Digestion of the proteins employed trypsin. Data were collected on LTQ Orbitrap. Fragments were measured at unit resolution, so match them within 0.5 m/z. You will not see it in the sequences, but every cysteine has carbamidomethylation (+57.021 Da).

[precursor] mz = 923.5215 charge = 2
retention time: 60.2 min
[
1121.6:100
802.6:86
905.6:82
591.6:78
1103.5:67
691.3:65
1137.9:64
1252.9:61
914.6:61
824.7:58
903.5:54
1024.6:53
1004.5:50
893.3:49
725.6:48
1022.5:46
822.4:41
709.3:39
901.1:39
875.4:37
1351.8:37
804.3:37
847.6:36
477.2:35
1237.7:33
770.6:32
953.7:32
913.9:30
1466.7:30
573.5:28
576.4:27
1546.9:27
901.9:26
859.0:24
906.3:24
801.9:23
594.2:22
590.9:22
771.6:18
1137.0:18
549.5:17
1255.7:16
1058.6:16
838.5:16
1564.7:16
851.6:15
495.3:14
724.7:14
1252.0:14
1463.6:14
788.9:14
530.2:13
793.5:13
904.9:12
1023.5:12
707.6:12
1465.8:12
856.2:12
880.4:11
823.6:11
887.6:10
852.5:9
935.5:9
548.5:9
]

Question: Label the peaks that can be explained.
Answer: 477.2 (b4-H2O+ or y8++), 495.3 (b4+), 573.5 (y5-H2O+), 576.4 (b5-H2O+), 591.6 (y5+), 594.2 (b5+), 691.3 (b6-H2O+), 709.3 (b6+), 725.6 (y6+), 802.6 (y14++), 822.4 (b7+), 824.7 (y7+), 847.6 (b15++), 859.0 (y15++), 914.6 (parent-H2O++), 953.7 (y8+), 1004.5 (b9-H2O+), 1022.5 (b9+), 1023.5 (b9+ isotope), 1024.6 (y9+), 1103.5 (b10-H2O+), 1121.6 (b10+), 1137.9 (y10+), 1237.7 (b11-H2O+), 1252.9 (y11+), 1255.7 (b11+), 1351.8 (y12+), 1465.8 (b13+), 1546.9 (b14-H2O+)

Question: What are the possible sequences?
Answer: ELHDVDLAEVK(+6)PLVEK(+6) (99%)

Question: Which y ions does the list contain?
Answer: y5, y6, y7, y8, y9, y10, y11, y12, y14 and y15.

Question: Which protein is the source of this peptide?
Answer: Protein NDRG1 (Ndrg1, Q62433), residues 4 to 19.

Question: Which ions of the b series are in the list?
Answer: b4, b5, b6, b7, b9, b10, b11, b13 and b15.

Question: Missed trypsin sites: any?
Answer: There are none.